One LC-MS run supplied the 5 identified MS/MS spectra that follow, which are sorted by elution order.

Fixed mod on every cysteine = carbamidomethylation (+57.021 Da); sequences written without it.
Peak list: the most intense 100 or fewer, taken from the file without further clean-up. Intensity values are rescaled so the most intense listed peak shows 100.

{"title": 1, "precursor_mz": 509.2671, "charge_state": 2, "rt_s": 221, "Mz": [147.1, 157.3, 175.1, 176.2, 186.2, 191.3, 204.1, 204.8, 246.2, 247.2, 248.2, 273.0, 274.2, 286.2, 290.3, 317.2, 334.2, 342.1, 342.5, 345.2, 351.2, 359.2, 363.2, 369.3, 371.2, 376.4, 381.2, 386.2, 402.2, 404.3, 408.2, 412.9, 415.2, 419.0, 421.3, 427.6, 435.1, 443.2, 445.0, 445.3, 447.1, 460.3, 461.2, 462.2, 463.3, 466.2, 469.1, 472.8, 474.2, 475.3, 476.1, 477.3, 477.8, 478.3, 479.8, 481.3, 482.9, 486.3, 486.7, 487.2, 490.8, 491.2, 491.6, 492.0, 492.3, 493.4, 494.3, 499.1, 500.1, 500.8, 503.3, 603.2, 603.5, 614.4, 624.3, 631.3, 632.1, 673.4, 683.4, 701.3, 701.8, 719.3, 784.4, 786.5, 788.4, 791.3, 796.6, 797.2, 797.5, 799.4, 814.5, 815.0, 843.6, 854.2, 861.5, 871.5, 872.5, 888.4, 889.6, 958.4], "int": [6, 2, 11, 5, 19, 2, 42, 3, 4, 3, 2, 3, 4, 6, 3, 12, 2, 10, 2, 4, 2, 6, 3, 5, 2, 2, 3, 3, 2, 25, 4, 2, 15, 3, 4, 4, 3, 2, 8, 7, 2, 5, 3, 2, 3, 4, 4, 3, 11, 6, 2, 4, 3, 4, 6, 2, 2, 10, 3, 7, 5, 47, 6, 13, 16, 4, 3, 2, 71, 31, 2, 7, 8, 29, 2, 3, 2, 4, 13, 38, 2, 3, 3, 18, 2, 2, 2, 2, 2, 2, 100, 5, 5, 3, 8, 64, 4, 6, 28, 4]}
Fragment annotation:
- y1 +K, 147.1
- y2 +G, 204.1
- y3 +L, 317.2
- y4 +S, 404.3
- y8, 861.5
- b2 +RE, 286.2
- b3 +E, 415.2
- b4 +A, 486.3
- b5 +Q, 614.4
- b6 +S, 701.3
- b7 +L, 814.5
- b8 +G, 871.5
- y2-H2O, 186.2
- b6-H2O, 683.4
- a7, 786.5
- parent-H2O^2+, 500.1
- b8 M+1, 872.5
Peptide call: REEAQSLGK
Probability correct: 99%
Alternative assignments: none in contention
Mods: none
Mass error: -5.3 ppm
Organism: Prymnesium parvum
Observed mass: 1016.520 Da

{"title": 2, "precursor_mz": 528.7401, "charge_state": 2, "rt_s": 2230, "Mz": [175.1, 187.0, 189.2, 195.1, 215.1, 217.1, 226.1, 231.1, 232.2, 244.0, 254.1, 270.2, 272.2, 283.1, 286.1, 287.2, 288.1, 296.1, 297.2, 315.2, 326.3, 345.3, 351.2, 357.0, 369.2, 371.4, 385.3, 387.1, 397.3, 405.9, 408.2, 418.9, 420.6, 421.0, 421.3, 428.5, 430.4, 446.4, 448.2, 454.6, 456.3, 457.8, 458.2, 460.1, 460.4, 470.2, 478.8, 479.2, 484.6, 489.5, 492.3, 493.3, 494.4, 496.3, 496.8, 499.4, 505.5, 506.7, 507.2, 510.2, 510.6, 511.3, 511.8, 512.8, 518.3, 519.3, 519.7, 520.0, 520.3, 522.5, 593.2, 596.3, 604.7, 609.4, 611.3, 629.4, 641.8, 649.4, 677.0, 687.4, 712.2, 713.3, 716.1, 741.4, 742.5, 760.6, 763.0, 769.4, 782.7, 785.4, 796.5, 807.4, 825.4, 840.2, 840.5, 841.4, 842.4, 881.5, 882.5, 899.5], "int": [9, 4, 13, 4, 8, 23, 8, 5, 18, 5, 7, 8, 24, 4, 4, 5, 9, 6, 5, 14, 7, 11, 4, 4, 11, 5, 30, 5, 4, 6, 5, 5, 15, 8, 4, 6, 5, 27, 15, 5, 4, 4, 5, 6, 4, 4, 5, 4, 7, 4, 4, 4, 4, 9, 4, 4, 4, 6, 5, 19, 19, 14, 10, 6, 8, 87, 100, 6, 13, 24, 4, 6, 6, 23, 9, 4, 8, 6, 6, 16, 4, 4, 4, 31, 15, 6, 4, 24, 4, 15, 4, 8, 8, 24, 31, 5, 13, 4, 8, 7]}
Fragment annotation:
- y1 +R, 175.1
- y2 +G, 232.2
- y3 +I, 345.3
- y4 +T, 446.4
- y5 +Y, 609.4
- y6 +C, 769.4
- y6^2+, 385.3
- y7 +A, 840.5
- y7^2+, 421.0
- b2 +SE, 217.1
- b3 +A, 288.1
- b4 +C, 448.2
- b5 +Y, 611.3
- b6 +T, 712.2
- b7 +I, 825.4
- b3-H2O, 270.2
- b5-H2O, 593.2
- b7-H2O, 807.4
- a2, 189.2
- parent-H2O^2+, 519.7
- y7 M+1, 841.4
Peptide call: SEACYTIGR
Probability correct: 99%
Alternative assignments: none in contention
Mods: only the fixed ones
Mass error: -4.7 ppm
Organism: Prymnesium parvum
Observed mass: 1055.466 Da

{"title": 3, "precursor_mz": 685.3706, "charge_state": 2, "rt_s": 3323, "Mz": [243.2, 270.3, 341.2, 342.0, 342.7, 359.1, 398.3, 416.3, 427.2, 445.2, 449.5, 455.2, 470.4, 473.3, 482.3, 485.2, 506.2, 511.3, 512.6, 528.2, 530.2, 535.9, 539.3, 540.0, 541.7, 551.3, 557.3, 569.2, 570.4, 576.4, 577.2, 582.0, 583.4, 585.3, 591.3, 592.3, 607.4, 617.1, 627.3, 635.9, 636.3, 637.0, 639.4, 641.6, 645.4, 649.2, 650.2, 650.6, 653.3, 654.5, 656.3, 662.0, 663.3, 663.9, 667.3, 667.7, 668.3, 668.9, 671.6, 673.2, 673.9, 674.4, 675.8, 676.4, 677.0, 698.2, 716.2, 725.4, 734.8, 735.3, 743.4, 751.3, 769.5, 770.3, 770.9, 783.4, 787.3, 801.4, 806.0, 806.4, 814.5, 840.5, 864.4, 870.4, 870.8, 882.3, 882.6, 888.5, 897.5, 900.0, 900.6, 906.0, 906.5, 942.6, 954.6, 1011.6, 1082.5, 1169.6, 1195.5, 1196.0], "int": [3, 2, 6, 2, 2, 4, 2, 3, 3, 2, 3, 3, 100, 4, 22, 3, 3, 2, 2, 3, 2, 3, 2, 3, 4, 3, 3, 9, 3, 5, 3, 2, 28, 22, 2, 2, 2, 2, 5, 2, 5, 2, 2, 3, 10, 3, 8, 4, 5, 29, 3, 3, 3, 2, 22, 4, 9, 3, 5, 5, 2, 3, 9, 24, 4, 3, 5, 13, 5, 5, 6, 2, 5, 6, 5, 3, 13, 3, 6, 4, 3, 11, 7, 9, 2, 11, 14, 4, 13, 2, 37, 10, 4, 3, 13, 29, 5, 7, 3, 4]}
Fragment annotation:
- y4, 470.4
- y5 +L, 583.4
- y6 +A, 654.5
- y7 +A, 725.4
- y8 +D, 840.5
- y9 +G, 897.5
- y10 +G, 954.6
- y11 +G, 1011.6
- y13 +SA, 1169.6
- y13^2+, 585.3
- b4, 359.1
- b5 +G, 416.3
- b6 +G, 473.3
- b7 +G, 530.2
- b8 +D, 645.4
- b10 +AA, 787.3
- b11 +L, 900.6
- b4-H2O, 341.2
- b5-H2O, 398.3
- b6-H2O, 455.2
- b8-H2O, 627.3
- b10-H2O, 769.5
- parent-H2O^2+, 676.4
Peptide call: VTSAGGGDAALPVVR
Probability correct: 99%
Alternative assignments: none in contention
Mods: none
Mass error: -6.9 ppm
Organism: Prymnesium parvum
Observed mass: 1368.727 Da

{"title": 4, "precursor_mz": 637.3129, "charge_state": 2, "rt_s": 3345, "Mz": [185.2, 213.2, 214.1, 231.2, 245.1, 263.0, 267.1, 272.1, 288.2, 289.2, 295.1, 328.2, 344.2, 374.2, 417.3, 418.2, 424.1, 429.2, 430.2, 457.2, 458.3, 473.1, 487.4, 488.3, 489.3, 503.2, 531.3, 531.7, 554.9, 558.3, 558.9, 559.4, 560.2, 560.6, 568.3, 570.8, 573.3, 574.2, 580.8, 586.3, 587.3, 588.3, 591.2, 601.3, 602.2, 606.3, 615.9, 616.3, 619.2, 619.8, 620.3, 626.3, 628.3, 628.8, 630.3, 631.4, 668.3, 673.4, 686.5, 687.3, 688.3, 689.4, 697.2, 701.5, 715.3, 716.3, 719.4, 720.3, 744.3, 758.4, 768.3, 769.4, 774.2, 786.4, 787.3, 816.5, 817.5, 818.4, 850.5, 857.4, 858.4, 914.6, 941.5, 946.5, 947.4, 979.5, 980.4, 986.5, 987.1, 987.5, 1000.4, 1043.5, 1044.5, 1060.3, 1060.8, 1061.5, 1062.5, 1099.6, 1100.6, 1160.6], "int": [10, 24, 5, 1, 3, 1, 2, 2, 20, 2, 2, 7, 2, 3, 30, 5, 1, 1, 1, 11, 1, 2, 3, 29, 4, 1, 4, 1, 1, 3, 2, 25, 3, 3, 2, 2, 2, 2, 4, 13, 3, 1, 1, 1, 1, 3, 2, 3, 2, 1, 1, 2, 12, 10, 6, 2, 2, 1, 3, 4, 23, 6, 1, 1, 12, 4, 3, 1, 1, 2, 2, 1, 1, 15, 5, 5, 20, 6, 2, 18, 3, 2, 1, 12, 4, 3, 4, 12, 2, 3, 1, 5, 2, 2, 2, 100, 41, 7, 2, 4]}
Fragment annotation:
- y2 +LR, 288.2
- y3 +E, 417.3
- y4 +A, 488.3
- y5 +A, 559.4
- y6 +E, 688.3
- y7 +E, 817.5
- y8 +E, 946.5
- y9 +D, 1061.5
- y9^2+, 531.3
- y10 +V, 1160.6
- y10^2+, 580.8
- b2 +IV, 213.2
- b3 +D, 328.2
- b4 +E, 457.2
- b5 +E, 586.3
- b6 +E, 715.3
- b7 +A, 786.4
- b8 +A, 857.4
- b9 +E, 986.5
- b10 +L, 1099.6
- y9-H2O, 1043.5
- b5-H2O, 568.3
- b7-H2O, 768.3
- a2, 185.2
- a5, 558.3
- a7, 758.4
- parent-H2O^2+, 628.3
- y3 M+1, 418.2
- b4 M+1, 458.3
- y4 M+1, 489.3
- b5 M+1, 587.3
- y6 M+1, 689.4
- b6 M+1, 716.3
- b7-H2O M+1, 769.4
- b7 M+1, 787.3
- y7 M+1, 818.4
- b8 M+1, 858.4
- y8 M+1, 947.4
- y9 M+1, 1062.5
- b10 M+1, 1100.6
Peptide call: IVDEEEAAELR
Probability correct: 99%
Alternative assignments: none in contention
Mods: none
Mass error: -6.7 ppm
Organism: Prymnesium parvum
Observed mass: 1272.611 Da

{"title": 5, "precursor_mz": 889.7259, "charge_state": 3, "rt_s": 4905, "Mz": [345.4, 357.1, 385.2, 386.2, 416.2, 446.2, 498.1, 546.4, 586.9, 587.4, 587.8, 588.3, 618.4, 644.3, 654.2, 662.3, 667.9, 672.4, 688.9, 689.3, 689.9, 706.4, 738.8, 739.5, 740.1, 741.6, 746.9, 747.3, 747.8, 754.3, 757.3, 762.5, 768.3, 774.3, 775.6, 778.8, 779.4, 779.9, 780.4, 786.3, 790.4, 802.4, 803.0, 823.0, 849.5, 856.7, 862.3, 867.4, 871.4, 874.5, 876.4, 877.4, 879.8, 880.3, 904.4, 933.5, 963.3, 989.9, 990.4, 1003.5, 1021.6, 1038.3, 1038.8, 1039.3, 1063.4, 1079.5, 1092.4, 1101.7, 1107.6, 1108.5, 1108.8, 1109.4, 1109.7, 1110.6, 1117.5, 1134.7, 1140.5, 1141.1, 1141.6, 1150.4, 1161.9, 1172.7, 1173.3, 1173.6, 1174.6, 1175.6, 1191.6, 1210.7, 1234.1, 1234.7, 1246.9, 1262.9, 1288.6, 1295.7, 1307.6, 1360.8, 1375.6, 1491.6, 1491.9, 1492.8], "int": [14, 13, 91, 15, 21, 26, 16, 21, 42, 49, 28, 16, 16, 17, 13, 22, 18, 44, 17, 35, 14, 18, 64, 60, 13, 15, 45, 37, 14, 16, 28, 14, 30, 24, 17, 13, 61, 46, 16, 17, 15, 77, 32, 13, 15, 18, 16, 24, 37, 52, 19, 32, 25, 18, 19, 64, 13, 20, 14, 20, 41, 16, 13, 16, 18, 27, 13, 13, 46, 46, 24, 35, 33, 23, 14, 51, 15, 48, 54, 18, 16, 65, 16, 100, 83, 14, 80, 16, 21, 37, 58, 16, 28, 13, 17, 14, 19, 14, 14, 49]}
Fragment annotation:
- y7, 762.5
- y8 +S, 849.5
- y10 +DD, 1079.5
- y11 +A, 1150.4
- y13^2+ +AT, 662.3
- y15^2+ +PG, 738.8
- y16^2+ +Q, 803.0
- y17^2+ +F, 876.4
- y18^2+ +N, 933.5
- y19^2+ +I, 989.9
- b6, 618.4
- b7 +A, 689.3
- b8 +I, 802.4
- b10 +NF, 1063.4
- b11 +Q, 1191.6
- b12 +P, 1288.6
- b25^2+, 1246.9
- y3 or b7^2+, 345.4
- y4 or b4-H2O, 416.2
- y22^2+ or b22-H2O^2+, 1117.5
Peptide call: GCTDPSAINFQPGATADDSSCVAAVR
Probability correct: 99%
Alternative assignments: none in contention
Mods: only the fixed ones
Mass error: -5.3 ppm
Observed mass: 2666.156 Da

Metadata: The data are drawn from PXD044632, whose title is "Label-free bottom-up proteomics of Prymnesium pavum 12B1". Organism(s): Prymnesium parvum. Conditions of this sample: strain: 12B1; material: lyophilized cell pellet; extract: tryptic peptides (urea/SDS lysate). The digest was prepared with trypsin. Instrument: Orbitrap Fusion, CID. Fragment masses are of low resolution, good to about 0.5 m/z.